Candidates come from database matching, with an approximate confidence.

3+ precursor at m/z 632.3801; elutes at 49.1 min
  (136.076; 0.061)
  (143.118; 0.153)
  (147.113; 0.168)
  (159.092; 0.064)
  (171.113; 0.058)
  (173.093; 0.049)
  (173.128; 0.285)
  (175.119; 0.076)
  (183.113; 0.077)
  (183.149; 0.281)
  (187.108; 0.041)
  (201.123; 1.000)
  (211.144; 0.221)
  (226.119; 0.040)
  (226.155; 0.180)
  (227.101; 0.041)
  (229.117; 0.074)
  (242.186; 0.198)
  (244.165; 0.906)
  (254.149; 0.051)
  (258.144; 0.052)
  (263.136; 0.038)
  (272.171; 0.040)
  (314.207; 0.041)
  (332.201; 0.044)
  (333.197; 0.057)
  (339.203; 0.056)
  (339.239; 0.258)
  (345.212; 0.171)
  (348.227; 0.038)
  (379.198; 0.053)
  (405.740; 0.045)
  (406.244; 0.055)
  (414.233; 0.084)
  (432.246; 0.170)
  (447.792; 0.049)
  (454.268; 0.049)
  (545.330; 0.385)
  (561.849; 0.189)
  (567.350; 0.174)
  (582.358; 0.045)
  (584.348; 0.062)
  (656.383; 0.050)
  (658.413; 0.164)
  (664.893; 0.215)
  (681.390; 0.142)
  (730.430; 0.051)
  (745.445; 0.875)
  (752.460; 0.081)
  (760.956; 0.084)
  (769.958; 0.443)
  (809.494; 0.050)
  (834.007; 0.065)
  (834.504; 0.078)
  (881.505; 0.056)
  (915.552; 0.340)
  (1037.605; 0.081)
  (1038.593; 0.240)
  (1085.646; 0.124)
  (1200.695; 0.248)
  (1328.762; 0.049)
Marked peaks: none
Peptide: unassigned
Observed mass: 1894.118 Da

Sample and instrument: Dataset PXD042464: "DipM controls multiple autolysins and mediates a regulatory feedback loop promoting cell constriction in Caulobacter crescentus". Origin (species): Caulobacter vibrioides. The sample: strain: NA1000 derivative; material: cells; extract: anti-FLAG co-immunoprecipitation after formaldehyde crosslinking. Protease for the digest: trypsin. Tandem mass spectra were obtained on Q Exactive Plus by means of HCD fragmentation.